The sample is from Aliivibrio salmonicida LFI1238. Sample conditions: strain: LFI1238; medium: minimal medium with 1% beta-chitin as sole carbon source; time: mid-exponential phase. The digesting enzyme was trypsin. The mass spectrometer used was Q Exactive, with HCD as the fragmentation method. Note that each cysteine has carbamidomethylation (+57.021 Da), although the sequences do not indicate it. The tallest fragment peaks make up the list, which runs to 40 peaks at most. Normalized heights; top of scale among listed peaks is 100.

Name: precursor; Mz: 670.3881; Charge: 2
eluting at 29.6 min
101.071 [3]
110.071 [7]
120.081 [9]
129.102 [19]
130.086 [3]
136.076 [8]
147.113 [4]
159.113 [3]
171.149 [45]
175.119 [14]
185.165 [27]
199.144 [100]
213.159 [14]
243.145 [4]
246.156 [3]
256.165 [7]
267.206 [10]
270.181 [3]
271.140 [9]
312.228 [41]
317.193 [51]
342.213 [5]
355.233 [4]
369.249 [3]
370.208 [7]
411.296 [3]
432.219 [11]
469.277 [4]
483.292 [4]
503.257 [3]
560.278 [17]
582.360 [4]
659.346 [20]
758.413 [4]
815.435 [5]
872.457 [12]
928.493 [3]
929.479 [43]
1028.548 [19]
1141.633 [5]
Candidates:
#1 VVIVGGGVVGAN[Deamidated]AAR - 99%
Mods: deamidation on N12
Formula: C58H102N18O18
Error: -0.2 ppm
Share of listed intensity explained: 83%
Backbone bonds with an ion: 13 of 14
Protein: Alanine dehydrogenase (aladh, B6ENN0)
Residues: 171-185
Organism: Aliivibrio salmonicida
Order taken from the database: none
Marked peaks:
b2 199.144
y3 317.193
a2 171.149
y11 929.479
b3 312.228
internal-VI-CO 185.165
y7 659.346
y12 1028.548
y6 560.278
y1 175.119
internal-VI 213.159
y10 872.457
y4 432.219
internal-VGGG 271.140
internal-GVV 256.165
y9 815.435
y13 1141.633
y8 758.413
b7 582.360
internal-VIVG 369.249
y2 246.156
internal-IVG 270.181
b4 411.296
y5 503.257